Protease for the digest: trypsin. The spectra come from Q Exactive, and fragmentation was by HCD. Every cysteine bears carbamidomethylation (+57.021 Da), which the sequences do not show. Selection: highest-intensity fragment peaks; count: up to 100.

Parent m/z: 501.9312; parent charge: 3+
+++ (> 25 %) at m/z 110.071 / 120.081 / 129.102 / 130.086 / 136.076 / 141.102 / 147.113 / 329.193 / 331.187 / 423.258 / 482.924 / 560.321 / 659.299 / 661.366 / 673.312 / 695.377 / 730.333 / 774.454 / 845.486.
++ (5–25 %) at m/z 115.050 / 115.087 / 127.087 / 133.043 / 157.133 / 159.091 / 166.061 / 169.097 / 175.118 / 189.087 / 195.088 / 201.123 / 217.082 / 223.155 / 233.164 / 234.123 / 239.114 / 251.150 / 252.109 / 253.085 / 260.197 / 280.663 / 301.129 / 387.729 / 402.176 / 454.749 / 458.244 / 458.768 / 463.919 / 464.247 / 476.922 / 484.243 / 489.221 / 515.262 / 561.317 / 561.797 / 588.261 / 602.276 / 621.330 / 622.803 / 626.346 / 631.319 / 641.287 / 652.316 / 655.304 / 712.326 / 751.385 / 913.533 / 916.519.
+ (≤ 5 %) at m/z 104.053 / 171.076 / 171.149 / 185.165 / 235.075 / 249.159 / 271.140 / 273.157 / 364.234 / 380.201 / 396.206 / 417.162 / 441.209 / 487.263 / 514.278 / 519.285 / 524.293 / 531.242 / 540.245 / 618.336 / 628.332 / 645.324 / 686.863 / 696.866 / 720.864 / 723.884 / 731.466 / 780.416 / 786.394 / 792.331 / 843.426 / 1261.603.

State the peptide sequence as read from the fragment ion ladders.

The precursor at m/z 501.9312, charge 3+, has a neutral mass of 1502.772 Da.

We read the y series from the C-terminus, starting from water plus a proton (19.018):
y1 147.113: +128.095 = K
y2 260.197: +113.084 = L/I
y3 423.258: +163.061 = Y
y4 560.321: +137.063 = H
y5 661.366: +101.045 = T
y6 774.454: +113.088 = L/I
y7 845.486: +71.032 = A
y8 916.519: +71.033 = A
Difference between MH+ and the last y ion: 587.26 = a stretch that the mass alone does not identify

b series, N-terminal end first, starting from the mass of a proton (1.007):
b ion 588.261: +587.254 = a stretch that the mass alone does not identify
b ion 659.299: +71.038 = A
b ion 730.333: +71.034 = A
b ion 843.426: +113.093 = L/I

Sequence with mass gaps: <gap 587.254>AALTHYLK. L stands for leucine or isoleucine, which have the same mass.

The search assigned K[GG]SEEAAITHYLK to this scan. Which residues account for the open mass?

587.254 Da is K[GG]SEE, whose residues add up to 587.255.
The whole peptide comes to 1502.773 Da, against 1502.772 measured.

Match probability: 99%
Fragment ions: 110.071: immonium H | 129.102: y1-18 | 130.086: y1-17 | 136.076: immonium Y | 147.113: y1 | 260.197: y2 | 280.663: y4^2 | 331.187: y5^2 | 387.729: y6^2 | 402.176: int THY | 417.162: int SEEA | 423.258: y3 | 441.209: b3-18 | 458.768: y8^2 | 514.278: y9-18^2 | 515.262: int ITHY | 560.321: y4 | 588.261: b4 | 622.803: b10^2 | 631.319: y11^2 | 641.287: b5-18 | 659.299: b5 | 661.366: y5 | 712.326: b6-18 | 730.333: b6 | 774.454: y6 | 843.426: b7 | 845.486: y7 | 916.519: y8